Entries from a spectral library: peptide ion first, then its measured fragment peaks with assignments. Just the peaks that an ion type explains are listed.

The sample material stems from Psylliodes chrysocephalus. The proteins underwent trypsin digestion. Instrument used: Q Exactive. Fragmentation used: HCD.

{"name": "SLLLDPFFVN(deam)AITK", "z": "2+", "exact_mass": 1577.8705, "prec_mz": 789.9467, "peak_mz": [120.08, 129.10, 147.11, 173.13, 199.18, 201.12, 217.13, 227.18, 229.12, 245.13, 248.16, 296.20, 300.16, 314.21, 342.20, 360.16, 392.20, 427.29, 432.28, 491.27, 519.29, 542.32, 547.31, 576.80, 606.29, 646.38, 677.33, 940.51, 1037.57, 1130.58, 1152.60, 1265.67, 1378.76], "RelativeIntensity": [12, 5, 6, 51, 15, 100, 4, 14, 8, 7, 8, 4, 7, 77, 29, 4, 6, 7, 11, 6, 21, 6, 10, 3, 10, 9, 12, 7, 80, 4, 38, 20, 5], "annotation": ["imm(F)", "y1-H2O", "y1", "a2", "LL-CO internal", "b2", "PF-CO internal", "LL internal", "LD internal", "PF internal", "y2", "b3-H2O", "N(deam)AI internal", "b3", "LLD internal", "DPF internal", "PFF internal", "b4", "y4", "PFFV internal", "y9(2+)", "b5", "y5", "y10(2+)", "PFFVN(deam) internal", "y6", "PFFVN(deam)A internal", "y8", "y9", "b10-NH3", "y10", "y11", "y12"]}
Conf.: very high, 99%

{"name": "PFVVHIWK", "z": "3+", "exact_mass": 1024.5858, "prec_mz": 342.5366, "peak_mz": [72.08, 74.06, 84.08, 86.10, 110.07, 120.08, 129.10, 130.09, 147.11, 159.09, 217.13, 219.15, 223.15, 237.13, 245.13, 247.14, 251.15, 272.17, 290.67, 292.17, 300.17, 333.19, 336.20, 344.20, 350.22, 391.24, 415.27, 443.26, 446.28, 464.77, 465.28, 483.27, 580.32, 583.34, 682.40], "RelativeIntensity": [48, 15, 50, 100, 60, 86, 50, 25, 41, 19, 34, 70, 10, 18, 24, 25, 11, 7, 18, 17, 9, 38, 13, 27, 22, 16, 7, 10, 23, 14, 15, 7, 13, 21, 28], "annotation": ["imm(V)", "y1(2+)", "imm(K-NH3)", "imm(L/I)", "imm(H)", "imm(F)", "y1-H2O", "y1-NH3", "y1", "imm(W)", "a2", "FV-CO internal", "HI-CO internal", "VH internal", "b2", "FV internal", "HI internal", "IW-CO internal", "b5(2+)", "y4(2+)", "IW internal", "y2", "VVH internal", "b3", "VHI internal", "y6(2+)", "a4", "b4", "y3", "y7(2+)", "y7(2+) isotope", "FVVH internal", "b5", "y4", "y5"]}
Conf.: very high, 99%